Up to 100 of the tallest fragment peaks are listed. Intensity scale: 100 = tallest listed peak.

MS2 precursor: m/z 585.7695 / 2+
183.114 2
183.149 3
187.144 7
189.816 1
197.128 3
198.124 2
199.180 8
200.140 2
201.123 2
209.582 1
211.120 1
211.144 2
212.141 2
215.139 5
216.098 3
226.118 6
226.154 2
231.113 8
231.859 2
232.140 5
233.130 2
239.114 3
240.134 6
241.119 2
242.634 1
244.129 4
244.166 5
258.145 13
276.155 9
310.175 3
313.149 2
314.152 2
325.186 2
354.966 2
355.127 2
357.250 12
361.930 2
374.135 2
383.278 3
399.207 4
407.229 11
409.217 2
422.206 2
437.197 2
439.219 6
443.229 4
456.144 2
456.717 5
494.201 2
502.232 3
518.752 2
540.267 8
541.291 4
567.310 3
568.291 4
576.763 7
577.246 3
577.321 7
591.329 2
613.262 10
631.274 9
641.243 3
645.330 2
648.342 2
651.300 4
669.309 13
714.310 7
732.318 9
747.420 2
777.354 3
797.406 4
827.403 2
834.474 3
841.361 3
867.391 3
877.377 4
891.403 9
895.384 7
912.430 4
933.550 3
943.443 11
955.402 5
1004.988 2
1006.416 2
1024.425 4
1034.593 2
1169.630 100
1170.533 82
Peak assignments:
m/z 276.155: y2+ +EK
m/z 439.219: y3+ +Y
m/z 540.267: y4+ +T
m/z 669.309: y5+ +E
m/z 797.406: y6+ +K
m/z 399.207: y6++
m/z 912.430: y7+ +D
m/z 456.717: y7++
m/z 374.135: b3+ +[Gln->pyro-Glu]-QFD
m/z 502.232: b4+ +K
m/z 631.274: b5+ +E
m/z 732.318: b6+ +T
m/z 895.384: b7+ +Y
m/z 1024.425: b8+ +E
m/z 258.145: y2-H2O+
m/z 651.300: y5-H2O+
m/z 613.262: b5-H2O+
m/z 714.310: b6-H2O+
m/z 877.377: b7-H2O+
m/z 1006.416: b8-H2O+
m/z 231.113: a2+
m/z 867.391: a7+
m/z 576.763: precursor-H2O++
m/z 1170.533: precursor+
Proposed peptide: [Gln->pyro-Glu]-QFDKETYEK - firm
Modifications: cyclisation to pyroglutamate on the N-terminus | Matched intensity: 42% | Backbone bonds with an ion: 7 of 8 | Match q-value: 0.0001 | Protein: Ubiquitin carboxyl-terminal hydrolase 3 (UBP3, Q01477) | Location: 517-525 | Organism: Saccharomyces cerevisiae | Measured neutral mass: 1169.524 Da | Order not fixed by the main ion series: Q1-F2

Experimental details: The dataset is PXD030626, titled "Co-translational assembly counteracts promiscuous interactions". The sample material stems from Saccharomyces cerevisiae. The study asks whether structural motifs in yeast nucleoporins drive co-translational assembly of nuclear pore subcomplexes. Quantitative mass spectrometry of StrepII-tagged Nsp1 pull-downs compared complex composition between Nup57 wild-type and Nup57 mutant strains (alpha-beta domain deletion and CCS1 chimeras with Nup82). Sample details: material: affinity pull-down eluate. The proteins were cleaved with trypsin. Instrument used: Orbitrap Fusion Lumos. Where isotope peaks gave a fragment's charge, it was converted to its singly charged m/z.